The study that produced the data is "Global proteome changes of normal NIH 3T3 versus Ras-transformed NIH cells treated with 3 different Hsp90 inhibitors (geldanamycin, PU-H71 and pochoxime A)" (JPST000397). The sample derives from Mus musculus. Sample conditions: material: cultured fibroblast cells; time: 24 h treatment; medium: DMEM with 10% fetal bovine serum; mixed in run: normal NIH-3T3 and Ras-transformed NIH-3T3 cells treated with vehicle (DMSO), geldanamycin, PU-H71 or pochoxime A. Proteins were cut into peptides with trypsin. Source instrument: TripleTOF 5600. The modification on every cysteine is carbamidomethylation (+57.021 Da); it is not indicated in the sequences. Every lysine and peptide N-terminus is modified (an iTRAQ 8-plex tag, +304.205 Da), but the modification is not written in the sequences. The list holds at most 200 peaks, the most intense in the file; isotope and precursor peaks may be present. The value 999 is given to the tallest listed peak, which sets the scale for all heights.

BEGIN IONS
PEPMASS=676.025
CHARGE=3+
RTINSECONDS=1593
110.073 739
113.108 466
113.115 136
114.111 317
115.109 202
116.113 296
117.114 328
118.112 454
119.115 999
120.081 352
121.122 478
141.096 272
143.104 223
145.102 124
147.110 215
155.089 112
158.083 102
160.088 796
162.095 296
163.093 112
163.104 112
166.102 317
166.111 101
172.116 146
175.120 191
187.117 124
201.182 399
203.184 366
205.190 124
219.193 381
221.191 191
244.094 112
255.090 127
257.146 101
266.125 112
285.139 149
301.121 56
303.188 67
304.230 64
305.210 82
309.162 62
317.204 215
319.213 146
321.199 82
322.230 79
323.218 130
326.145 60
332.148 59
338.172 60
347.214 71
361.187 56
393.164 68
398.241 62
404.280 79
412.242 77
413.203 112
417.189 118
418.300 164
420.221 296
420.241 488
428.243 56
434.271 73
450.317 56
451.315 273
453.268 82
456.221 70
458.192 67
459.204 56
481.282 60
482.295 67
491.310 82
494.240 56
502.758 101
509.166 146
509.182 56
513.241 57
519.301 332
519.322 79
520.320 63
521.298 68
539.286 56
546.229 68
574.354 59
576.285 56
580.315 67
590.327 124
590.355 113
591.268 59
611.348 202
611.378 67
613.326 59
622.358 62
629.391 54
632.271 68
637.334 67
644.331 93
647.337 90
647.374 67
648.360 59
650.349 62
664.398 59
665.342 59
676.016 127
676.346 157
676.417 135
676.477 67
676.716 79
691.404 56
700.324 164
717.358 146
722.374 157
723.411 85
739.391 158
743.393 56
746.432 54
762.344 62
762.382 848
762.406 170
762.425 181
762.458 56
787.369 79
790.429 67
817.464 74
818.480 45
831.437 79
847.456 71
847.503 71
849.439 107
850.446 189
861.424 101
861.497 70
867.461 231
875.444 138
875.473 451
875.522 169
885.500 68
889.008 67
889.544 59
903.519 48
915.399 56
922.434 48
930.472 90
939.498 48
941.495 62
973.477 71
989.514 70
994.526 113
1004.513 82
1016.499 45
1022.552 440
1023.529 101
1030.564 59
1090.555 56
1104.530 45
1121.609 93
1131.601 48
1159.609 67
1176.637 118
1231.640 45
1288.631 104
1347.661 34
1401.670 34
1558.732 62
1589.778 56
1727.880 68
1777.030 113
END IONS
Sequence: DVAGDIFHQQCK, confident, 99%
Modified residues: only the fixed ones | Molecular formula: C74[13C]14H140N24[15N]2O26S | Calculated monoisotopic mass: 2025.0563 Da | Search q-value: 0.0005 | Protein match: Glucose-6-phosphate 1-dehydrogenase X (G6pdx, Q00612) | Organism: Mus musculus | Observed mass: 2025.053 Da | Residues the ladder does not order: none
Assignments:
451.32 y1
611.35 y2
739.39 y3
867.46 y4
1004.51 y5
502.76 y5(2+)
576.29 y6(2+)
420.24 b1
519.30 b2
590.36 b3
647.37 b4
762.38 b5
875.47 b6
1022.55 b7
1159.61 b8
580.32 b8(2+)
644.33 b9(2+)
722.37 y3-17
850.45 y4-17
1589.78 y11-17
1558.73 b11-17
491.31 a2
1131.60 a8
513.24 int. DIFH
110.07 Imm-H
305.21 intact tag
113.11 reporter
113.12 reporter
114.11 reporter
115.11 reporter
116.11 reporter
117.11 reporter
118.11 reporter
119.12 reporter
121.12 reporter